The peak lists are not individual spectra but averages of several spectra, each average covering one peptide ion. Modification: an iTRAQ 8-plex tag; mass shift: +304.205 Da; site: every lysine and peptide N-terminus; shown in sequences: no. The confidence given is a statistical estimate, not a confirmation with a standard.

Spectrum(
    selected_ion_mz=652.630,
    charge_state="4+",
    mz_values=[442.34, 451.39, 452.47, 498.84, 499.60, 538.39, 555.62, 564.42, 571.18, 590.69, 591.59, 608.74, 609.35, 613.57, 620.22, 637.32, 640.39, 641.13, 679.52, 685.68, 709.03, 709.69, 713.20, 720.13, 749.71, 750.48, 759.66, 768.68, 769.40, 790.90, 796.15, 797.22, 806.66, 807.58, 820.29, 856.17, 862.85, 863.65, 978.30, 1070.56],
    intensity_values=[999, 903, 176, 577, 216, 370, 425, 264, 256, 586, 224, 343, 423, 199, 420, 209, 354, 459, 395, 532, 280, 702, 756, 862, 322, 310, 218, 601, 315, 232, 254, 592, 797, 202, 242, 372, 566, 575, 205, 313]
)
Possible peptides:
1. MAQ(+0.98)YAAELWELLKK (confidence 99%)
PTMs: deamidation on Q3
Matched intensity: 23%
From protein: Ferredoxin--NADP reductase, leaf isozyme 2, chloroplastic (LFNR2, Q8W493)
Protein's organism: Arabidopsis thaliana
Order not shown by the fragments: M1-E7, L8-W9
Annotation:
m/z 451.39: y1
m/z 452.47: y1 M+1
m/z 685.68: b9++
m/z 749.71: b10++
m/z 769.40: y7++
m/z 806.66: b11++
m/z 862.85: b12++
m/z 1070.56: b7

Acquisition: The sample is from Arabidopsis thaliana. The fragments were produced by CID. Fragment m/z values are accurate only to about 0.5.